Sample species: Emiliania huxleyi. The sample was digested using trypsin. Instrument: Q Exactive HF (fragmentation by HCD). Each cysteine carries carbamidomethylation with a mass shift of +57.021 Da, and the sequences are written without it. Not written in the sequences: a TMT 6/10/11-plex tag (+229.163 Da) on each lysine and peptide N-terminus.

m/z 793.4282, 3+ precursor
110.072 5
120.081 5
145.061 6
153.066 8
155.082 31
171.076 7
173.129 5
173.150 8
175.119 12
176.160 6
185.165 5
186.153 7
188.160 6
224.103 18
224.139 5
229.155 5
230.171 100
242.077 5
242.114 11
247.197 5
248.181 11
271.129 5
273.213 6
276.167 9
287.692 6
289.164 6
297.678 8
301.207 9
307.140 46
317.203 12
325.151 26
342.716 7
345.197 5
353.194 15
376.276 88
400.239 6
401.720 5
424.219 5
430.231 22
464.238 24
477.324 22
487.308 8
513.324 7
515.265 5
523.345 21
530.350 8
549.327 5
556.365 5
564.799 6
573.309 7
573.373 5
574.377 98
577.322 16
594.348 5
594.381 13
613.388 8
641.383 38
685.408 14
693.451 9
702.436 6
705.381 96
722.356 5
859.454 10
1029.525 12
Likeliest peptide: SM(ox)LQPGSTVIASGSDQPTK
Confidence: firm
Modified residues: oxidation on M2
Precursor mass error: +2.6 ppm
Share of listed intensity explained: 63%
Residues whose order the peaks leave open: P5-G6, S7-D15
Fragment matches: {"145.061": "int(GS)", "155.082": "int(PG)", "224.103": "int(PGS-18)", "230.171": "tag ion", "242.114": "int(PGS)", "287.692": "y3^2+", "317.203": "b1", "342.716": "y4-18^2+", "376.276": "y1", "400.239": "b2-64", "464.238": "b2", "477.324": "y2", "513.324": "b3-64", "549.327": "a3", "556.365": "y3-18", "574.377": "y3", "577.322": "b3", "641.383": "b4-64", "685.408": "y4-17", "702.436": "y4", "705.381": "b4", "859.454": "b6", "1029.525": "b8-18"}